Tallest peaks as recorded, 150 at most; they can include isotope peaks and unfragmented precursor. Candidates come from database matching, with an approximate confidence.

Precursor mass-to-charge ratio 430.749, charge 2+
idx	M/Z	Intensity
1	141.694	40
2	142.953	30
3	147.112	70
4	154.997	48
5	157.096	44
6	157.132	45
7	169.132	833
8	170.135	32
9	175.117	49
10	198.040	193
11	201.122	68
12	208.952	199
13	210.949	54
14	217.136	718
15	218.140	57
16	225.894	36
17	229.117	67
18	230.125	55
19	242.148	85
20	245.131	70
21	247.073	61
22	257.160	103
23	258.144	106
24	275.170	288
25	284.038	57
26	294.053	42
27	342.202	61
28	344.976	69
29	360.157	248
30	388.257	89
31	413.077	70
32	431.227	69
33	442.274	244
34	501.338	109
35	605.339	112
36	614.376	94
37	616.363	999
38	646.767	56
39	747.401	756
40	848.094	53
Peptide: LMDLLQK - 0.99
PTMs: none | Elemental formula: C38H69N9O11S | Monoisotopic mass: 859.4837 Da | Share of listed intensity explained: 61% | Backbone bonds with an ion: 6 of 6 | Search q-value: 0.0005 | Protein: Probable ATP-dependent RNA helicase DDX41 (DDX41, Q9UJV9) | Organism: Homo sapiens | Precursor neutral mass: 859.483 Da | Stretches of unproven order: none
Peak labels: [(147.112, "y1"), (201.122, "int. DL-CO"), (217.136, "a2"), (218.140, "a2+i"), (229.117, "int. DL"), (242.148, "int. LQ"), (245.131, "b2"), (247.073, "int. MD"), (257.160, "y2-H2O"), (258.144, "y2-NH3"), (275.170, "y2"), (342.202, "int. DLL"), (360.157, "b3"), (388.257, "y3"), (501.338, "y4"), (616.363, "y5"), (747.401, "y6")]

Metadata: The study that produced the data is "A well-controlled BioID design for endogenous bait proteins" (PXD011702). Sample from Homo sapiens. Conditions of this sample: strain: HCT116; material: cells; treatment: doxorubicin and biotin; dose: doxorubicin 1 µM; biotin 50 µM; time: 24 h; medium: McCoy's 5A with dialyzed FBS; extract: streptavidin enrichment of biotinylated proteins. Protease: trypsin. Source instrument: Q Exactive. The peak lists were processed by MaxQuant, which moves fragments of known charge to their 1+ m/z.